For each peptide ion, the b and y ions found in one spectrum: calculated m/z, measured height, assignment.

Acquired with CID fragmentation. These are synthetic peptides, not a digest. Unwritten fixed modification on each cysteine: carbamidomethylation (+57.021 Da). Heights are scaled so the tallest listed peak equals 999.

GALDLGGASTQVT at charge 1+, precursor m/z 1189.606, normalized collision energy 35
(1070.548,999) = b12
(971.479,326) = b11
(655.341,145) = b8
(843.421,107) = b10
(720.352,85) = y8
(742.373,83) = b9
(833.436,68) = y9
(1061.547,48) = y11
(948.463,32) = y10
(663.331,27) = y7
(584.304,26) = b7
(527.282,18) = b6
(470.261,11) = b5
(606.309,11) = y6
(535.272,10) = y5
(448.240,4) = y4
(357.177,2) = b4
(347.193,1) = y3
(1132.584,1) = y12

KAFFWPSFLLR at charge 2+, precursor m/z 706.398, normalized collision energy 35
(732.440,999) = y6
(918.520,529) = y7
(680.355,349) = b5
(1065.588,279) = y8
(1212.656,258) = y9
(1283.693,224) = y10
(494.276,112) = b4
(635.388,58) = y5
(347.208,56) = b3
(1237.677,47) = b10
(533.298,34) = y8++
(459.763,22) = y7++
(548.355,19) = y4
(1124.593,18) = b9
(1011.509,16) = b8
(619.342,14) = b10++
(777.408,12) = b6
(401.287,12) = y3
(562.800,11) = b9++
(642.350,10) = y10++
(864.440,7) = b7
(606.832,6) = y9++
(288.203,6) = y2
(200.139,5) = b2
(432.724,3) = b7++
(506.258,2) = b8++
(340.681,1) = b5++

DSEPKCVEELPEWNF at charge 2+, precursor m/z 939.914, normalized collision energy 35
(1187.525,999) = b10
(692.304,999) = y5
(857.375,280) = b14++
(774.364,234) = y12++
(805.388,181) = y6
(1074.441,161) = b9
(800.353,93) = b13++
(1413.620,78) = b12
(1599.700,66) = b13
(816.356,57) = b7
(882.401,56) = y14++
(466.208,54) = y3
(1063.473,42) = y8
(838.885,31) = y13++
(1322.572,18) = y10
(707.314,13) = b12++
(1284.578,12) = b11
(280.129,12) = y2
(717.287,11) = b6
(1547.720,11) = y12
(1162.542,9) = y9
(945.398,7) = b8
(595.251,7) = y4
(557.257,5) = b5
(1450.667,3) = y11
(594.266,3) = b10++
(473.203,2) = b8++
(429.162,1) = b4
(1713.742,1) = b14
(332.109,1) = b3
(1676.762,1) = y13
(934.430,1) = y7

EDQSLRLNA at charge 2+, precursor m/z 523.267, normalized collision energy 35
(473.283,999) = y4
(478.743,805) = b8++
(673.399,343) = y6
(317.182,246) = y3
(729.353,214) = b6
(586.367,206) = y5
(842.437,184) = b7
(204.098,174) = y2
(401.233,123) = y7++
(801.458,106) = y7
(573.251,104) = b5
(460.167,75) = b4
(373.135,70) = b3
(245.077,56) = b2
(458.746,50) = y8++
(337.203,31) = y6++
(956.480,22) = b8
(916.485,17) = y8
(421.722,10) = b7++

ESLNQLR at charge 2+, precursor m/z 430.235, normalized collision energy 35
(288.203,999) = y2
(530.305,417) = y4
(416.262,380) = y3
(175.119,361) = y1
(322.198,198) = y5++
(643.389,63) = y5
(685.352,54) = b6
(217.082,32) = b2
(265.656,32) = y4++
(365.714,28) = y6++
(730.421,21) = y6
(444.209,13) = b4
(572.267,11) = b5
(330.166,8) = b3

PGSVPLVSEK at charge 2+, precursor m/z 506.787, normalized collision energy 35
(672.393,999) = y6
(341.182,197) = b4
(858.493,187) = y8
(915.515,182) = y9
(363.187,158) = y3
(242.114,117) = b3
(336.700,70) = y6++
(771.461,68) = y7
(650.387,66) = b7
(155.081,43) = b2
(866.462,30) = b9
(462.256,29) = y4
(575.340,26) = y5
(551.319,19) = b6
(737.419,17) = b8
(438.235,13) = b5
(276.155,7) = y2
(147.113,6) = y1
(386.234,1) = y7++
(288.174,1) = y5++

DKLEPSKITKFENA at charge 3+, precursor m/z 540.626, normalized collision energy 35
(709.352,999) = y6
(688.875,841) = y12++
(486.256,752) = b4
(567.811,684) = y10++
(822.436,314) = y7
(798.436,219) = b7
(475.769,191) = y8++
(519.285,184) = y9++
(632.333,172) = y11++
(456.263,163) = b8++
(670.341,136) = b6
(608.304,131) = y5
(506.787,123) = b9++
(411.721,121) = y7++
(765.912,120) = b13++
(357.213,116) = b3
(244.129,103) = b2
(480.209,99) = y4
(355.179,80) = y6++
(644.369,75) = b11++
(204.098,43) = y2
(570.835,42) = b10++
(752.922,33) = y13++
(583.309,32) = b5
(333.140,26) = y3
(1134.615,22) = y10
(911.520,15) = b8
(950.531,15) = y8
(304.656,14) = y5++
(292.158,11) = b5++
(1012.567,9) = b9
(1037.563,5) = y9
(179.110,2) = b3++
(1140.662,1) = b10
(1287.731,1) = b11

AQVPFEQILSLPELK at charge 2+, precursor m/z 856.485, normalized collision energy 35
(707.403,999) = y12++
(1413.799,971) = y12
(486.292,537) = y4
(756.937,513) = y13++
(1226.678,301) = b11
(686.408,285) = y6
(1026.562,192) = b9
(799.492,166) = y7
(599.376,124) = y5
(913.478,116) = b8
(299.171,100) = b3
(800.394,95) = b7
(1113.594,89) = b10
(1040.635,87) = y9
(1512.867,72) = y13
(912.576,63) = y8
(672.335,44) = b6
(1169.678,43) = y10
(1565.857,36) = b14
(1316.746,26) = y11
(260.197,25) = y2
(1452.773,24) = b13
(820.967,21) = y14++
(585.342,12) = y10++
(543.293,12) = b5
(389.239,12) = y3
(1323.731,8) = b12
(658.877,6) = y11++
(396.224,4) = b4
(456.792,3) = y8++
(400.250,3) = y7++

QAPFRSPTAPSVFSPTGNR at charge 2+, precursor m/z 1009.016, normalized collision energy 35
(1061.537,999) = y10
(1330.675,859) = y13
(909.468,843) = y17++
(1417.707,718) = y14
(956.495,476) = b9
(544.284,354) = y5
(778.384,343) = y7
(1132.575,284) = y11
(1386.716,252) = b13
(687.357,249) = b6
(600.325,225) = b5
(631.316,220) = y6
(527.277,206) = b10++
(964.485,189) = y9
(921.960,176) = b18++
(1239.648,175) = b12
(877.453,173) = y8
(1473.749,167) = b14
(1140.580,152) = b11
(885.458,145) = b8
(787.408,132) = y15++
(1842.913,112) = b18
(737.378,59) = b14++
(836.428,58) = b16++
(784.410,57) = b7
(1233.622,56) = y12
(444.224,54) = b4
(346.183,52) = y3
(1728.870,48) = b17
(620.328,48) = b12++
(693.862,45) = b13++
(447.231,42) = y4
(1671.849,41) = b16
(864.939,37) = b17++
(1570.801,34) = b15
(617.315,21) = y12++
(531.272,19) = y10++
(1053.548,18) = b10
(1817.929,17) = y17
(297.156,13) = b3
(1720.877,13) = y16
(289.162,4) = y2

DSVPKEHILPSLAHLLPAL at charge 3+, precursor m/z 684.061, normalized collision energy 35
(875.996,999) = b16++
(960.041,149) = b18++
(300.192,136) = y3
(1031.625,113) = y10
(875.025,78) = y16++
(510.280,69) = b9++
(453.738,65) = b8++
(819.454,60) = b15++
(516.316,51) = y10++
(1019.552,47) = b9
(793.384,28) = b7
(397.196,19) = b7++
(572.858,19) = y11++
(906.468,17) = b8
(762.912,12) = b14++
(1144.709,12) = y11
(413.276,10) = y4
(656.325,9) = b6
(734.456,8) = y7
(302.135,8) = b3
(663.419,7) = y6
(934.572,6) = y9
(602.322,5) = b11++
(847.540,4) = y8
(558.806,4) = b10++
(526.360,3) = y5
(203.066,3) = b2
(203.139,3) = y2
(629.400,3) = y12++
(826.498,3) = y15++
(694.383,2) = b13++
(527.282,2) = b5
(399.187,1) = b4
(424.274,1) = y8++
(1387.758,1) = b13
(1257.793,1) = y12
(1316.721,1) = b12
(264.145,1) = b5++
(332.213,1) = y6++
(1637.901,1) = b15
(1116.605,1) = b10

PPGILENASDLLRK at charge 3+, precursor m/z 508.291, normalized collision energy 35
(713.407,999) = y13++
(664.880,260) = y12++
(644.409,232) = y5
(731.441,229) = y6
(721.388,173) = b7
(688.880,154) = b13++
(416.298,142) = y3
(529.382,124) = y4
(607.345,123) = b6
(265.195,121) = y4++
(366.224,115) = y6++
(478.302,110) = b5
(994.484,81) = b10
(792.425,78) = b8
(458.764,67) = y8++
(401.743,58) = y7++
(579.828,54) = y10++
(365.218,47) = b4
(303.214,42) = y2
(322.708,41) = y5++
(802.478,35) = y7
(636.370,33) = y11++
(523.285,23) = y9++
(916.521,21) = y8
(879.457,13) = b9
(195.113,9) = b2
(252.134,8) = b3
(1045.564,8) = y9
(147.113,6) = y1
(1107.568,5) = b11
(1158.648,4) = y10
(1220.652,2) = b12
(1271.732,1) = y11
(1328.753,1) = y12
(152.111,1) = y2++